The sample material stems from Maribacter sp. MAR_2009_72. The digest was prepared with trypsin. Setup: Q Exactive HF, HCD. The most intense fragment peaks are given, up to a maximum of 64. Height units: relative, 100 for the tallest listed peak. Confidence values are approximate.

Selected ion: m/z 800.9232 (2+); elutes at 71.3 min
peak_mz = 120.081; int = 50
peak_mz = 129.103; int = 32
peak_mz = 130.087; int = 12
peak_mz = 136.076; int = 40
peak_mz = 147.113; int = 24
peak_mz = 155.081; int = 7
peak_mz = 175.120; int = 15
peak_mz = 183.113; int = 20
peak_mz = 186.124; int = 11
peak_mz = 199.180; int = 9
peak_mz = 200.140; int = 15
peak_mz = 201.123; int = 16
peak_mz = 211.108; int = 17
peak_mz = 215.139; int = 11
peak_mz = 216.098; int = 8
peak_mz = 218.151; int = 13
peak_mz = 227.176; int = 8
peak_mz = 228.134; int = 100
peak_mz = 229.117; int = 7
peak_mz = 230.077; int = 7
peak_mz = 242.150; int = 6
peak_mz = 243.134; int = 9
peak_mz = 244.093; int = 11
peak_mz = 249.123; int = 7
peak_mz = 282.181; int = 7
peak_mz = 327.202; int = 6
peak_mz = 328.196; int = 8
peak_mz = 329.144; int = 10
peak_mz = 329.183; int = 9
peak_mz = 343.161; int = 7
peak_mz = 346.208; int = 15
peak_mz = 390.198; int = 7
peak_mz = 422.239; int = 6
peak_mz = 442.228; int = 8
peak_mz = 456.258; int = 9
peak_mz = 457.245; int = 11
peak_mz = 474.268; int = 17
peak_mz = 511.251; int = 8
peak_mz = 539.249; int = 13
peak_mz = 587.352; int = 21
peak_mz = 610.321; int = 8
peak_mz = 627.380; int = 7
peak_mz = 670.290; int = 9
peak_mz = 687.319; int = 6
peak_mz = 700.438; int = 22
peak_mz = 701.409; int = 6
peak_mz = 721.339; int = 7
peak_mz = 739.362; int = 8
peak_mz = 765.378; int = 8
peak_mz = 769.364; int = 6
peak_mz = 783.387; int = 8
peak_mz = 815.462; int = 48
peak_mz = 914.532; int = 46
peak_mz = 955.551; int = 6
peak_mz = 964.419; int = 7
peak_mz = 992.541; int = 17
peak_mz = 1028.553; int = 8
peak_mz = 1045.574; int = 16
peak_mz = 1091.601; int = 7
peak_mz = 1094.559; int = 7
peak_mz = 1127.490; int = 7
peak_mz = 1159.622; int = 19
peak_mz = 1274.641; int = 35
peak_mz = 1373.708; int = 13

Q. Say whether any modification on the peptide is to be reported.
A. The answer is no.

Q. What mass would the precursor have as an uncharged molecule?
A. 1599.832 Da [(m/z − 1.00728) × 2].

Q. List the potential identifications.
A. LNVDNMVDLLQQAK, 99%

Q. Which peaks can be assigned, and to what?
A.
m/z 129.103: y1-H2O
m/z 130.087: y1-NH3
m/z 147.113: y1
m/z 199.180: int(LL-CO)
m/z 200.140: a2
m/z 201.123: y2-NH3
m/z 211.108: b2-NH3
m/z 218.151: y2
m/z 227.176: int(LL)
m/z 228.134: b2
m/z 229.117: int(DL)
m/z 230.077: int(DN)
m/z 242.150: int(LQ)
m/z 327.202: b3
m/z 328.196: y3-H2O
m/z 329.144: int(NVD)
m/z 329.183: y3-NH3
m/z 346.208: y3
m/z 442.228: b4
m/z 456.258: y4-H2O
m/z 457.245: y4-NH3
m/z 474.268: y4
m/z 539.249: b5-NH3
m/z 587.352: y5
m/z 670.290: b6-NH3
m/z 687.319: b6
m/z 700.438: y6
m/z 769.364: b7-NH3
m/z 815.462: y7
m/z 914.532: y8
m/z 1028.553: y9-NH3
m/z 1045.574: y9
m/z 1159.622: y10
m/z 1274.641: y11
m/z 1373.708: y12

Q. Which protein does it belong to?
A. DNA-binding response regulator, NarL/FixJ family, contains REC and HTH domains (SAMN05192540_0366, A0A1H4JGV6, Maribacter dokdonensis), residues 191 to 204 (not unique: other genes encoding it, 2).